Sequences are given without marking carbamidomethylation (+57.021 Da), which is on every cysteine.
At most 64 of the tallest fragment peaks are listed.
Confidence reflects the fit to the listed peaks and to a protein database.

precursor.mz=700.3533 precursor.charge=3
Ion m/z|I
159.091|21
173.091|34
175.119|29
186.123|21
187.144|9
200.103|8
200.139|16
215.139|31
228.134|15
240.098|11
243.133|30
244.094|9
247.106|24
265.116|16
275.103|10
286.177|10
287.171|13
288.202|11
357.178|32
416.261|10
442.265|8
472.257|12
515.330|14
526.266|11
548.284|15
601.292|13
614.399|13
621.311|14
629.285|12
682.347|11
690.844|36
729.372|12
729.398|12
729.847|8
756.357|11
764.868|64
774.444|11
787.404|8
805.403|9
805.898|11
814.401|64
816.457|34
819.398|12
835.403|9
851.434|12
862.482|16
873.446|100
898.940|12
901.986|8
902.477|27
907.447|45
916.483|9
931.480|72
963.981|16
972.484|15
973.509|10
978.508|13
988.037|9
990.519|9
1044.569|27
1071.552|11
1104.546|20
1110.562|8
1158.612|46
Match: TALWVATDHNTDNTSAILR, confident, 99%
Formula: C90H143N27O31; Residues whose order the peaks leave open: T1-A2, A6-D8, T11-D12, N13-I17
Explained peaks: 764.868 -> y14^2, 814.401 -> y15^2, 907.447 -> y16^2, 173.091 -> b2, 175.119 -> y1, 159.091 -> immonium W, 1104.546 -> y10, 963.981 -> y17^2, 621.311 -> y11^2, 472.257 -> b4, 898.940 -> y16-NH3^2, 805.898 -> y15-NH3^2, 756.357 -> y14-NH3^2, 288.202 -> y2, 774.444 -> y7, 286.177 -> b3, 805.403 -> y15-H2O^2, 990.519 -> y9

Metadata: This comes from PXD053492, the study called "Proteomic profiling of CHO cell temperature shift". Organism(s): Cricetulus griseus. Sample conditions: strain: CHO-K1 (monoclonal antibody producing); material: cells; medium: SFM-II; treatment: temperature shift to 31 °C. The digesting enzyme was trypsin. These are HCD spectra acquired on Orbitrap Eclipse.